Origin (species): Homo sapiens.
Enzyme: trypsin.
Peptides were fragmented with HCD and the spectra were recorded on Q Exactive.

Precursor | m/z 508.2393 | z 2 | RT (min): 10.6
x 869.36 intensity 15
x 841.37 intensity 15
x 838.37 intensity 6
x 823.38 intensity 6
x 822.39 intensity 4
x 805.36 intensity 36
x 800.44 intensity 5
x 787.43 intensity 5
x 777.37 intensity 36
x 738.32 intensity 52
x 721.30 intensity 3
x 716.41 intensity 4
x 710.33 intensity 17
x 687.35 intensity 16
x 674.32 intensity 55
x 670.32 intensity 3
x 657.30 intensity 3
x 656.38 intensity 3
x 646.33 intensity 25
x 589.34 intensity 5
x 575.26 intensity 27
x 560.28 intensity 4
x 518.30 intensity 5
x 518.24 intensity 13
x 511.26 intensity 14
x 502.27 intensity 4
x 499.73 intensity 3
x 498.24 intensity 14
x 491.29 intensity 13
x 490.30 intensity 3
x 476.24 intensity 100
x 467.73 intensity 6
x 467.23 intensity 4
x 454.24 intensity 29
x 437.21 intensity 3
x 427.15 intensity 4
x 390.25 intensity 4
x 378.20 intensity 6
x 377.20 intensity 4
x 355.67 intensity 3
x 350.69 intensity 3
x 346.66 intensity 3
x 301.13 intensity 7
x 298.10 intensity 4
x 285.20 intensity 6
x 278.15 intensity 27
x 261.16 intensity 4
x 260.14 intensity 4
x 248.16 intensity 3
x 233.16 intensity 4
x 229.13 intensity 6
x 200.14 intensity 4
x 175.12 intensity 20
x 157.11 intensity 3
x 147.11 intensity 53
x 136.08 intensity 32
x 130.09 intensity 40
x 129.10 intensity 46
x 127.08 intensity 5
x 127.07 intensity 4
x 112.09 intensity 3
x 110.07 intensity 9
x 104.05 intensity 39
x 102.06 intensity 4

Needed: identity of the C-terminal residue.
Lysine, written K.

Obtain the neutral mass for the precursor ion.
Neutral mass: 1014.464 Da; formula: (m/z − 1.00728) × 2.

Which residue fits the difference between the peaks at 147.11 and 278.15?
The residue matching the gap of 131.04 is methionine (M), residue mass 131.04.

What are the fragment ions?
147.11 (y1) | 278.15 (y2) | 498.24 (y4) | 518.24 (b4) | 575.26 (b5) | 738.32 (b6) | 869.36 (b7) | 129.10 (y1-H2O) | 130.09 (y1-NH3) | 260.14 (y2-H2O) | 454.24 (b4-CH4SO) | 511.26 (b5-CH4SO) | 674.32 (b6-CH4SO) | 721.30 (b6-NH3) | 805.36 (b7-CH4SO) | 710.33 (a6) | 841.37 (a7) | 476.24 (prec-CH4SO++) | 499.73 (prec-NH3++) | 104.05 (Imm-M) | 112.09 (Imm-R-NH3) | 136.08 (Imm-Y)

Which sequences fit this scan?
RM[Oxidation]VDGYMK
Reliability: 0.99

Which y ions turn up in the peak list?
y1, y2 and y4.

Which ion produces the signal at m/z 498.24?
The ion at m/z 498.24 is y4, corresponding to the last 4 residues (GYMK), charge 1+.